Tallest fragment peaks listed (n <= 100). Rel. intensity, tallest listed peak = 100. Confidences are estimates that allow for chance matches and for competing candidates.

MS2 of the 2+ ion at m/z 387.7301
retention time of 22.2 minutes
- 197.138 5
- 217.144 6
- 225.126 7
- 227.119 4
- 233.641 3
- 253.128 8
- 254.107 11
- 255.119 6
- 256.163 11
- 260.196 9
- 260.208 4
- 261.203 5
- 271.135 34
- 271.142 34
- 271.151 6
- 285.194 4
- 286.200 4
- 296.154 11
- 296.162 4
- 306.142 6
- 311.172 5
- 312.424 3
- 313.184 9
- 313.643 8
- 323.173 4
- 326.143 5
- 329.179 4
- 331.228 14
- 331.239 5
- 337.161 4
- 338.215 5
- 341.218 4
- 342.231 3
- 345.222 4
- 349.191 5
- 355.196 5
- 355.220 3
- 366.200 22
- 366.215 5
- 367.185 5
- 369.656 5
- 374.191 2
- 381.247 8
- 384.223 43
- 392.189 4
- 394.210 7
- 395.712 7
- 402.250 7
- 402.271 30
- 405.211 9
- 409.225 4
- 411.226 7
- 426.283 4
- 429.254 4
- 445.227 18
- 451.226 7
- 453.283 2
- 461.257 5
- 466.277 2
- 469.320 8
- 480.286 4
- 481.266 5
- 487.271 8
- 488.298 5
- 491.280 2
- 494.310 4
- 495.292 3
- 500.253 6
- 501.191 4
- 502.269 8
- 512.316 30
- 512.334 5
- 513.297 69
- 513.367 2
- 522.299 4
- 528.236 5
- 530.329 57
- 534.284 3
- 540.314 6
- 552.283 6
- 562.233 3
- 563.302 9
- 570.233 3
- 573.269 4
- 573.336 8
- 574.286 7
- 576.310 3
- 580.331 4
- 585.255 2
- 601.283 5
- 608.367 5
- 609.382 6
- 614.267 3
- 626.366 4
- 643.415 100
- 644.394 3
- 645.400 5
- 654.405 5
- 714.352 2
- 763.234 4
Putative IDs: {"MLQAALK": "99%"}
Modified residues: none | Molecular formula: C34H63N9O9S | Intensity explained: 41% | Bond coverage: 5 of 6 | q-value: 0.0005 | Source protein: TolQ protein (tolQ, A0A0H3CBC4) | Taxon: Caulobacter vibrioides | Precursor neutral mass: 773.446 Da
Fragment assignments: 260.196: y2 +LK, 331.239: y3 +A, 402.271: y4 +A, 530.329: y5 +Q, 643.415: y6 +L, 513.297: y5-NH3, 227.119: b2-H2O, 256.163: int AAL, 271.142: int QAA, 313.184: int LQA, 384.223: int LQAA

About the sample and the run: Sample origin: Caulobacter vibrioides NA1000. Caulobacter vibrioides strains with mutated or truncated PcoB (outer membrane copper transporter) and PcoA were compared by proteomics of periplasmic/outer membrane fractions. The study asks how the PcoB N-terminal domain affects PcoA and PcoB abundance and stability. The sample: strain: NA1000; medium: PYE. Enzyme: trypsin. Spectrometer: timsTOF Pro.